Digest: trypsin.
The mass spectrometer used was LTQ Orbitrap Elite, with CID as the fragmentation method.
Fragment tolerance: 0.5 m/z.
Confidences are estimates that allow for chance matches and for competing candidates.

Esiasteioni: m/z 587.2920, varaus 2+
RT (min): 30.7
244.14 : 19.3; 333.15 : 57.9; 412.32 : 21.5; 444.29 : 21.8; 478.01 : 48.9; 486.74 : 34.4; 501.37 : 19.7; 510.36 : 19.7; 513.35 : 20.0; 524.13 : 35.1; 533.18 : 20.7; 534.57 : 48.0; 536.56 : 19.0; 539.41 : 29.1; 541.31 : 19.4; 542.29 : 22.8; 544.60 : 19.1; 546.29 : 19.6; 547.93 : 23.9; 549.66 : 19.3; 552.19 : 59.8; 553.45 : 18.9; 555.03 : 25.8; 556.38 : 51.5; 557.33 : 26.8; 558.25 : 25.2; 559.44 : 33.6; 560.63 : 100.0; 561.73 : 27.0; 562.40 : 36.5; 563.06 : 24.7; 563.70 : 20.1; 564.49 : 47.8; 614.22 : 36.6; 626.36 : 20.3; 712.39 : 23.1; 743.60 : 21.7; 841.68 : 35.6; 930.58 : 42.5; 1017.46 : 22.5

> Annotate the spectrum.
m/z 333.15: y3 +TGR
m/z 930.58: y8
m/z 1017.46: y9 +S
m/z 244.14: b2 +RS
m/z 412.32: b4 +PA
m/z 712.39: b6 +WN
m/z 444.29: y4-H2O

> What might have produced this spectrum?
RSPAWNETGR, probability 0.99

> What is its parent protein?
Trinucleotide repeat-containing gene 6B protein (TNRC6B, Q9UPQ9), residues 802 to 811.

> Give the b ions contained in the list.
b2, b4 and b6.

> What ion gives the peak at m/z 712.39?
m/z 712.39 represents b6, namely the first 6 residues (RSPAWN), charge 1+.

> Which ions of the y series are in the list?
y3, y8 and y9.